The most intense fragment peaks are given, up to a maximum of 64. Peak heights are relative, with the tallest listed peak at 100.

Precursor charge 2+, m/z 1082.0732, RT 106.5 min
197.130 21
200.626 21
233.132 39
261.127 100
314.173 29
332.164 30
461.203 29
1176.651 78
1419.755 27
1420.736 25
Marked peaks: 1176.651: y12 | 1419.755: y14 | 261.127: b2 | 332.164: b3 | 461.203: b4 | 197.130: b2-64 | 233.132: a2 | 314.173: LAE internal
Best match: M(+15.99)LAELAVNEPATFASLVATAK, 0.90
Mods: oxidation on M1
Molecular formula: C96H159N23O31S
Calculated monoisotopic mass: 2162.1293 Da
Mass error: +1.2 ppm
Share of listed intensity explained: 88%
Measured neutral mass: 2162.132 Da

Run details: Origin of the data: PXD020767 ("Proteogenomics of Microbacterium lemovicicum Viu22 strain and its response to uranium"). Material from Microbacterium sp. LEw-1055 was analysed. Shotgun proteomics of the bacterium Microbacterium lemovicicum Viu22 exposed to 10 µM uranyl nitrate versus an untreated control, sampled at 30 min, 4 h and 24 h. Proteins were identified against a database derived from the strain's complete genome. Digestion was done with trypsin. Instrument of acquisition: Q Exactive HF.